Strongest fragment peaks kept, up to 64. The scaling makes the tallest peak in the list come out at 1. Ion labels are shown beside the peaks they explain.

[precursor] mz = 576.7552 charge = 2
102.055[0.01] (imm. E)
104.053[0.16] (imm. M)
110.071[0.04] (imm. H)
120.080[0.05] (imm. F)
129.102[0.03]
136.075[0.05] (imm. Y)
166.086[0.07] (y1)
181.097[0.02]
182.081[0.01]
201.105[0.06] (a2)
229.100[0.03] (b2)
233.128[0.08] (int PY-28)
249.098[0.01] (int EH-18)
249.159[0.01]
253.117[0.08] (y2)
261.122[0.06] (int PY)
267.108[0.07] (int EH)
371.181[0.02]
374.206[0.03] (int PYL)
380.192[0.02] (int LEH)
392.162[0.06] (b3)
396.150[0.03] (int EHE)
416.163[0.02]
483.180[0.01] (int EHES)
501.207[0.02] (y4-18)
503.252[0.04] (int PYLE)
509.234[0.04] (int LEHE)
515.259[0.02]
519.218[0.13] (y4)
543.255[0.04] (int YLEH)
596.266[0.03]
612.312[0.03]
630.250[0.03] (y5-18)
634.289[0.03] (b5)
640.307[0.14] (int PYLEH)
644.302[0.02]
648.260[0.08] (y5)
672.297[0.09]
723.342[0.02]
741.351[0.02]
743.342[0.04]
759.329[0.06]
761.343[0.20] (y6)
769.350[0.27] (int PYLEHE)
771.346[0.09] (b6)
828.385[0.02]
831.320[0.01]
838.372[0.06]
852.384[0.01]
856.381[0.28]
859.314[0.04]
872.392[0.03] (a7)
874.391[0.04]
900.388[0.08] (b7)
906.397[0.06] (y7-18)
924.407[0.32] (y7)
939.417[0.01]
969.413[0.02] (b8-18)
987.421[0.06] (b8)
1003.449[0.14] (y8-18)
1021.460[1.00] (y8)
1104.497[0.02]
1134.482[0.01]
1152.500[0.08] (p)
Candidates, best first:
* MPYLEHESF	secure
Cleavages seen: 8 of 8; From protein: Cell division cycle 7-related protein kinase (CDC7, O00311); Position in protein: 134-142; Neutral mass: 1151.496 Da; Residues the ladder does not order: none

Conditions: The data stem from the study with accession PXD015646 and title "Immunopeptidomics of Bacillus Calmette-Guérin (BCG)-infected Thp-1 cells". Recorded for this sample: organism: Homo sapiens infected with Mycobacterium bovis BCG; strain: THP-1; material: macrophage-like cells (PMA-differentiated); treatment: infection with BCG-GFP; extract: HLA class I-bound peptides (W6/32 immunoprecipitation); fraction: pooled even HPLC fractions. Take into account that no protease digestion was applied to these peptides. Spectra were acquired on Orbitrap Fusion Lumos.